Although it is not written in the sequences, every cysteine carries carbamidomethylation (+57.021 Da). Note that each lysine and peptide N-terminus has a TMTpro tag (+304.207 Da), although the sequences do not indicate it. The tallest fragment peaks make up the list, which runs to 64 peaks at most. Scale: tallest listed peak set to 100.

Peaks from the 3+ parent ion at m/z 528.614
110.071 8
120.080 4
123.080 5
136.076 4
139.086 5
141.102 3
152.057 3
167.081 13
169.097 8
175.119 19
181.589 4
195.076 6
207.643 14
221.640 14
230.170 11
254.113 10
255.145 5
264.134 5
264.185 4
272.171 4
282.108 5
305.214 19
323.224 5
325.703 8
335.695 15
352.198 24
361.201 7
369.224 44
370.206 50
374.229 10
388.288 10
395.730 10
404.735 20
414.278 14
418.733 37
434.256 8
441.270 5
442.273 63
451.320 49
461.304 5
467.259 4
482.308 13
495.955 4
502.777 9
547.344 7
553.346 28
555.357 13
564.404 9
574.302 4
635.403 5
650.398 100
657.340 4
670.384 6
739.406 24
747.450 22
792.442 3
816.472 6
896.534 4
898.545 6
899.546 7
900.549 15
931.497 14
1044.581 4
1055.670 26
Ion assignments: 175.119 is y1; 272.171 is y2; 369.224 is y3; 482.308 is y4; 553.346 is y5; 650.398 is y6; 325.703 is y6(2+); 747.450 is y7; 374.229 is y7(2+); 442.273 is b1; 221.640 is b1(2+); 555.357 is b2; 670.384 is b3; 335.695 is b3(2+); 255.145 is y2-NH3; 352.198 is y3-NH3; 816.472 is y8-H3PO4; 931.497 is y9-H3PO4; 1044.581 is y10-H3PO4; 739.406 is b4-H3PO4; 370.206 is b4-H3PO4(2+); 418.733 is b5-H3PO4(2+); 467.259 is b6-H3PO4(2+); 502.777 is b7-H3PO4(2+); 414.278 is a1; 495.955 is precursor-H3PO4(3+); 141.102 is internal-PA-CO; 169.097 is internal-PA; 110.071 is imm H; 305.214 is intact tag
Hits:
- HLDS[Phospho]PPAIPPR (0.99)
Molecular formula: C62[13C]7H112N17[15N]2O21P
Theoretical neutral mass: 1582.8193 Da
Share of listed intensity explained: 66%
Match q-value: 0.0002
Source protein: Son of sevenless homolog 1 (Sos1, Q62245)
Location: 1161-1171
Order not fixed by the main ion series: none

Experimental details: Taxon: Mus musculus. Sample conditions: material: chondrocytes; extract: phosphopeptide enriched (Fe-NTA); fraction: 04. Proteolysis: trypsin. The data come from Orbitrap Fusion Lumos.